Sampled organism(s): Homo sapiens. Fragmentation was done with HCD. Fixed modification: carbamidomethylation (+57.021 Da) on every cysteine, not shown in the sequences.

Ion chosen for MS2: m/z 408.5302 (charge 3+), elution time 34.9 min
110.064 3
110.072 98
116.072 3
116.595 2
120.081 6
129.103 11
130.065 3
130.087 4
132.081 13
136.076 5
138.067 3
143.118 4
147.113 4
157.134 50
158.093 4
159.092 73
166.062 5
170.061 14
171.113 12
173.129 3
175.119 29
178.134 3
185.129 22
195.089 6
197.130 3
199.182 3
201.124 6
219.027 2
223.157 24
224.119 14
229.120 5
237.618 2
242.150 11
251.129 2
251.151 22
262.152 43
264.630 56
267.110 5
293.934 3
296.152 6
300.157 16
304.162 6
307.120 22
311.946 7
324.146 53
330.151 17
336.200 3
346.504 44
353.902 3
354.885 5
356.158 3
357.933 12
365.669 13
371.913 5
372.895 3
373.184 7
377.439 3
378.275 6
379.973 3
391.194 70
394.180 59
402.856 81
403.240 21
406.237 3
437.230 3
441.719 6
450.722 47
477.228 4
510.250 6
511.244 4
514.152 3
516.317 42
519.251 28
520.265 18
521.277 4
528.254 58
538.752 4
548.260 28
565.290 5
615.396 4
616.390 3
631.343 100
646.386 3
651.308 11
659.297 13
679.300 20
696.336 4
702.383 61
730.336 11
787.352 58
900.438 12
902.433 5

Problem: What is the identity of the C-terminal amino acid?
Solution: R = arginine.

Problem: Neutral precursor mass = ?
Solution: 1222.569 Da, obtained as 3 × (m/z − 1.00728).

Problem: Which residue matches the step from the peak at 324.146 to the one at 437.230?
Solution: A residue mass of 113.084, that of leucine or isoleucine (L/I), matches the observed gap of 113.084.

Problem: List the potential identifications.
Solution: WHLGAMHESR
Confidence in the match: 99%

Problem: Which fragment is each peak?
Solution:
y1 +R: 175.119
y2 +S: 262.152
y3 +E: 391.194
y4 +H: 528.254
y4++: 264.630
y5 +M: 659.297
y5++: 330.151
y6 +A: 730.336
y6++: 365.669
y7 +G: 787.352
y7++: 394.180
y8 +L: 900.438
y8++: 450.722
y9++ +H: 519.251
y9+++: 346.504
b2 +WH: 324.146
b3 +L: 437.230
b5 +GA: 565.290
b6 +M: 696.336
y1-NH3: 158.093
y3-H2O: 373.184
y8-H2O++: 441.719
a2: 296.152
prec-NH3+++: 402.856
int. LG-CO: 143.118
int. LG: 171.113
int. HL-CO: 223.157
int. LGA: 242.150
int. HL: 251.151
int. HE: 267.110
imm H: 110.072
imm W: 159.092